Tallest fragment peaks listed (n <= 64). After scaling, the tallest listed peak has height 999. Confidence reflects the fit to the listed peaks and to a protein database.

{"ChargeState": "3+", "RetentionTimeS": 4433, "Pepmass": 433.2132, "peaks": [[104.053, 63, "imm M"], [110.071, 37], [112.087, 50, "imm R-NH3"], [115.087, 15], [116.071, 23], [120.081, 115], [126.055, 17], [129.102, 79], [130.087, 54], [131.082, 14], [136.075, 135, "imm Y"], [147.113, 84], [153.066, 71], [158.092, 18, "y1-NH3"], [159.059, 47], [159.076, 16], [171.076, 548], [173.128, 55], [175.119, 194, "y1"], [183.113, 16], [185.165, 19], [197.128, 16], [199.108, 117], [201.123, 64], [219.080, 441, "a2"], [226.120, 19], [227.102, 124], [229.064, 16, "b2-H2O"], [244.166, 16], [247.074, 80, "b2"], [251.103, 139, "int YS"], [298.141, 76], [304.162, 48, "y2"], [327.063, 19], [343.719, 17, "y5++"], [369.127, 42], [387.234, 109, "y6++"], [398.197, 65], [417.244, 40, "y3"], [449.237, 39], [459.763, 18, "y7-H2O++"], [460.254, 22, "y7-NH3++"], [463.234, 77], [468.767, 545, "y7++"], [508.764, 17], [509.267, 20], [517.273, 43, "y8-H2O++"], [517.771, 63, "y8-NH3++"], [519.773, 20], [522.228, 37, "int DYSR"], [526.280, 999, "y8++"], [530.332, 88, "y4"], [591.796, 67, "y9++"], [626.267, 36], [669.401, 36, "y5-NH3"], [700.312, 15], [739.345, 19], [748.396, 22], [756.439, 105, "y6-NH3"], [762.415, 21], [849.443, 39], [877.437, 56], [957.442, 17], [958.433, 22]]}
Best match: DMDYSRIIER (99%)
Modifications: none
Chemical formula: C54H88N16O19S
Calculated mass: 1296.6132 Da
Precursor error: +3.5 ppm
Taxon: Homo sapiens
Order taken from the database: none

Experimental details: The sample material stems from Homo sapiens. The protease here was trypsin. Acquired with HCD fragmentation.